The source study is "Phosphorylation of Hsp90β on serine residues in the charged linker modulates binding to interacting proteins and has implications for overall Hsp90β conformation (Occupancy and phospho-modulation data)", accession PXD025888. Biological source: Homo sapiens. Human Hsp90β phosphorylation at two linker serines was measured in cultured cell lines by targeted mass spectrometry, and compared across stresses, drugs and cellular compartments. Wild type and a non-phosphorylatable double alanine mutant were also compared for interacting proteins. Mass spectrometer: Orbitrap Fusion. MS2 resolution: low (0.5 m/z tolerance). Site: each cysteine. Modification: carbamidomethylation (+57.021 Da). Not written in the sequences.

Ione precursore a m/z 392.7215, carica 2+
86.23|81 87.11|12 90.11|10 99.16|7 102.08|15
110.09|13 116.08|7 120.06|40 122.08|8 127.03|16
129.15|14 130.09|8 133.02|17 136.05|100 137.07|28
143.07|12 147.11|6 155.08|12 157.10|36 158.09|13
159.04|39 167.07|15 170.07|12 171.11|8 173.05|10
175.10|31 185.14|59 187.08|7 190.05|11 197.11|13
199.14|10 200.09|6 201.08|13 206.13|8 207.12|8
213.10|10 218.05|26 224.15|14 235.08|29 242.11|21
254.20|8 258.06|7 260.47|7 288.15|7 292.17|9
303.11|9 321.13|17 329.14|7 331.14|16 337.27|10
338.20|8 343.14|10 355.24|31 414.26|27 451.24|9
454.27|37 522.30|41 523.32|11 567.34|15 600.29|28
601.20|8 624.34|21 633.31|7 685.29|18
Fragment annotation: y1 at 185.14, y2 at 242.11, y3 at 355.24, y4 at 454.27, y5 at 567.34, y6 at 624.34, b2 at 218.05, b3 at 331.14, b6 at 600.29, y1-H2O at 167.07, y2-H2O at 224.15, a1 at 133.02, a2 at 190.05, a3 at 303.11, L/I immonium at 86.23, b6 iso1 at 601.20
Shortlist:
1) CGLVIGR(+10) [99%]
Chemical formula: C26[13C]6H59N7[15N]4O9S
Calculated mass: 783.4301 Da
Precursor error: -2.1 ppm
Intensity explained: 35%
Cleavages seen: 6 of 6
Source protein: Far upstream element-binding protein 2 (KHSRP, Q92945)